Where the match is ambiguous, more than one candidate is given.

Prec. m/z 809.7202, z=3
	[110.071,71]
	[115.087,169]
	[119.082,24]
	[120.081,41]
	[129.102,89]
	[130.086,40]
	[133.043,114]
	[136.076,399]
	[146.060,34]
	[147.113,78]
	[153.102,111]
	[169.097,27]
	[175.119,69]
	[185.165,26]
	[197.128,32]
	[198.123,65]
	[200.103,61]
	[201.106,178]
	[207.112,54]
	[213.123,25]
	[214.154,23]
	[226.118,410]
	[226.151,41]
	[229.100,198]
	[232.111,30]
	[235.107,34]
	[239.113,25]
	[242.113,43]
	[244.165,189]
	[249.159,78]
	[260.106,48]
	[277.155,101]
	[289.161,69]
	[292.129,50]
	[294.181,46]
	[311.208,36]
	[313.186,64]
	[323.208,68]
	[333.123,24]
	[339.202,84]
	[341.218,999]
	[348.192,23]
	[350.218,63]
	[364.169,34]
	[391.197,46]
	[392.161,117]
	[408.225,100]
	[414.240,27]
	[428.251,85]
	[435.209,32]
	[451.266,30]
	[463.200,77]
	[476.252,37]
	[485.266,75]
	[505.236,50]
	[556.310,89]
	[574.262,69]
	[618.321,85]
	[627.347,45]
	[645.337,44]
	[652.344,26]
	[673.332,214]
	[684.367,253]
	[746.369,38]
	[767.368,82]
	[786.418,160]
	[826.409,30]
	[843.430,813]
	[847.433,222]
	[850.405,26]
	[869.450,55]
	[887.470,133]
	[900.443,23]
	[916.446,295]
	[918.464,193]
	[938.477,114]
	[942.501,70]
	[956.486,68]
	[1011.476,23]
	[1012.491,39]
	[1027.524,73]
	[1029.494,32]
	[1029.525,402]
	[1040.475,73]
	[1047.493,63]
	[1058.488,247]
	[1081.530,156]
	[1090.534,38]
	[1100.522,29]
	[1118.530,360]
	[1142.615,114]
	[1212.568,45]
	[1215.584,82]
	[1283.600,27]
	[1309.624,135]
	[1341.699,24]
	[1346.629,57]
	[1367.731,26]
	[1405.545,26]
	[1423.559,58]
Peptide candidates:
- KGEVC[Carbamidomethyl]VLTC[Carbamidomethyl]APMYAYGAAGSPPK [high]
PTMs: carbamidomethylation on C5 and carbamidomethylation on C9; Formula: C106H167N27O32S3; Calculated mass: 2426.1433 Da; Precursor mass error: -1.8 ppm; Backbone bonds with an ion: 19 of 22; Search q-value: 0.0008; Observed mass: 2426.139 Da; Stretches of unproven order: K1-V4
Annotation: 129.10 (y1-18), 130.09 (y1-17), 133.04 (imm(C(cam))), 136.08 (imm(Y)), 147.11 (y1), 169.10 (b2-17), 200.10 (int. GAA), 201.11 (int. PM-28), 207.11 (int. YA-28), 229.10 (int. PM), 232.11 (int. VC[Carbamidomethyl]-28), 235.11 (int. YA), 242.11 (int. GSP), 244.17 (y2), 260.11 (int. VC[Carbamidomethyl]), 292.13 (int. AYG), 323.21 (y3-18), 333.12 (int. TC[Carbamidomethyl]A), 341.22 (y3), 392.16 (int. PMY), 414.24 (b4), 428.25 (y4), 463.20 (int. APMY), 485.27 (y5), 556.31 (y6), 574.26 (b5), 627.35 (y7), 645.34 (a6), 673.33 (b6), 684.37 (y8), 786.42 (b7), 847.43 (y9), 869.45 (b8-18), 887.47 (b8), 918.46 (y10), 1029.49 (b9-18), 1047.49 (b9), 1081.53 (y11), 1090.53 (a10), 1100.52 (b10-18), 1118.53 (b10), 1212.57 (y12), 1215.58 (b11), 1309.62 (y13), 1346.63 (b12)

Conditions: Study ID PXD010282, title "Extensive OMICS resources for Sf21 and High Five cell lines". The study's record names Spodoptera frugiperda and Trichoplusia ni. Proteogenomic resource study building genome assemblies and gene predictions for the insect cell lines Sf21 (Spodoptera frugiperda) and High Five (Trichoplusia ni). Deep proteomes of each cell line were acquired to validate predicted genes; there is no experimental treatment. Sample details: strain: Sf21; material: cells; extract: tryptic peptides, high pH reversed-phase prefractionated; method: MaxQuant Andromeda peak list, HCD FTMS. The digest was prepared with trypsin. Fragment m/z values are singly charged equivalents where a charge could be assigned, and as recorded otherwise.